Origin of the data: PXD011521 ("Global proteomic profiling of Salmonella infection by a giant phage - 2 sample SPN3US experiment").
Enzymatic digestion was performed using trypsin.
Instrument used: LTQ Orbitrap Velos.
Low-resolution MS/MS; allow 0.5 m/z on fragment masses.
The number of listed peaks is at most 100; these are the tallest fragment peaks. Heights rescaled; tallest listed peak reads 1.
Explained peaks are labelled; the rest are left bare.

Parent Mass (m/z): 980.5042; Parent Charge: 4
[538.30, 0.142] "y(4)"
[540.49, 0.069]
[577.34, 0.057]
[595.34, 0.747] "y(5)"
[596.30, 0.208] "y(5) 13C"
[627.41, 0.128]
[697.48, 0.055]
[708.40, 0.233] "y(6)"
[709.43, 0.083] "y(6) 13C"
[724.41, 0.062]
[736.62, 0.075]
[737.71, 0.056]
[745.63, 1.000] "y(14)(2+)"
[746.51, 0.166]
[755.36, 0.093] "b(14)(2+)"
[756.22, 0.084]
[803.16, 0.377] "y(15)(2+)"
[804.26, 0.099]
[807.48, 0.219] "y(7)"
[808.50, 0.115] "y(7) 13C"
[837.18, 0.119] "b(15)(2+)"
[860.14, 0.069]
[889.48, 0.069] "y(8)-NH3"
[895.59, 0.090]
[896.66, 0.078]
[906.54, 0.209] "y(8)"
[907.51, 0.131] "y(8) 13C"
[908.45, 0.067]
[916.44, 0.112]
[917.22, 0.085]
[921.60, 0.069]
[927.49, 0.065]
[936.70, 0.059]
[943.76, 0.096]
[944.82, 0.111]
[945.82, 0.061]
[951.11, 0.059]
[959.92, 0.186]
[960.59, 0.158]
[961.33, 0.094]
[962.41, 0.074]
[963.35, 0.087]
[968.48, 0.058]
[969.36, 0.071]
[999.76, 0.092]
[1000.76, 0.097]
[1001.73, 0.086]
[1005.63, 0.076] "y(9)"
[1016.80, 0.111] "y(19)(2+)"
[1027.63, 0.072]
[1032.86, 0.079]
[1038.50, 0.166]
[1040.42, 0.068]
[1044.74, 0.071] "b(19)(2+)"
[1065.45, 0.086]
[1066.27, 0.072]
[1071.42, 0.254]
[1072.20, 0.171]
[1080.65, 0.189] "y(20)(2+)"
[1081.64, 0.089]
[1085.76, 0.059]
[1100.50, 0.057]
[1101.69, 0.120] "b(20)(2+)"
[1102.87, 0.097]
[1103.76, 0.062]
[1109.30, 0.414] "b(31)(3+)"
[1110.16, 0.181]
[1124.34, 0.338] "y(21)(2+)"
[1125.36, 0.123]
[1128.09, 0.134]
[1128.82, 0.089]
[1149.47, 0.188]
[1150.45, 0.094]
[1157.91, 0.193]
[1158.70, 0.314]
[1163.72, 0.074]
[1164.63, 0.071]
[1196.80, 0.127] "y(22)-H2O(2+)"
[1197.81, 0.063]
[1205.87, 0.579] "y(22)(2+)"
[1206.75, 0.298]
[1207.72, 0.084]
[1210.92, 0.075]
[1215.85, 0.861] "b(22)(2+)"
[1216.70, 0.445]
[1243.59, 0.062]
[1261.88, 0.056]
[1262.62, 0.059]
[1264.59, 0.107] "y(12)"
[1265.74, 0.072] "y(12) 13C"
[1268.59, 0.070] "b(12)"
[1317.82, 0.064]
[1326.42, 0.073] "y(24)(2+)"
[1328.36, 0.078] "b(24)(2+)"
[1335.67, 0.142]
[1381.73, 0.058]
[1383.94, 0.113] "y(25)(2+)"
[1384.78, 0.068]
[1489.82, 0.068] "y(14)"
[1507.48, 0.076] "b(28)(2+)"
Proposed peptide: STLKPEGQQALDQLYSQLSNLDPKDGSVVVLGFTDR
Confidence: 0.99
Modified residues: none | Elemental formula: C171H276N46O59 | Calculated mass: 3918.0011 Da | Explained intensity: 51% | Bonds covered: 17 of 35 | Precursor neutral mass: 3917.988 Da